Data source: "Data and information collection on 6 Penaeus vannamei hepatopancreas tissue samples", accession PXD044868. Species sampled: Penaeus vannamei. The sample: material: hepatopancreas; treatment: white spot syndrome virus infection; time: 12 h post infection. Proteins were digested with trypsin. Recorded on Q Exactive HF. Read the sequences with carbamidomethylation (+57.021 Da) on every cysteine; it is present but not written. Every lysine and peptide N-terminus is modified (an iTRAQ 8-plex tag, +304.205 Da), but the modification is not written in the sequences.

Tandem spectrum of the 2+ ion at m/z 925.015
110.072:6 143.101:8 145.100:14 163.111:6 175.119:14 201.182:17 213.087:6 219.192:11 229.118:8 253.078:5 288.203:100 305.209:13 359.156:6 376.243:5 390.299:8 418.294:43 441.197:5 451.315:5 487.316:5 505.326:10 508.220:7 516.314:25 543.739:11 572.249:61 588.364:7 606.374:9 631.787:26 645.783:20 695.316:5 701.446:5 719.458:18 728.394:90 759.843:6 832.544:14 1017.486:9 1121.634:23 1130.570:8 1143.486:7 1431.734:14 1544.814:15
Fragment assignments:
y1 +R 175.119
y2 +L 288.203
y4 +LD 516.314
y6 +PD 728.394
y9 +SSD 1017.486
y10 +I 1130.570
y13 +STL 1431.734
b1 +L 418.294
b2 +S 505.326
b3 +T 606.374
b4 +L 719.458
b5 +I 832.544
b8 +SSD 1121.634
b2-H2O 487.316
b3-H2O 588.364
b4-H2O 701.446
a1 390.299
DP internal 213.087
DL internal 229.118
DPDL internal 441.197
Proposed peptide: LSTLISSDPDLDLR (prob. 99%)
Molecular formula: C73[13C]7H137N20[15N]O28
Calculated mass: 1848.0147 Da
Share of listed intensity explained: 62%
Backbone bonds with an ion: 9 of 13
Measured neutral mass: 1848.015 Da
Specificity: one end was not made by the enzyme
Order not fixed by the main ion series: S6-D8, P9-D10, L11-D12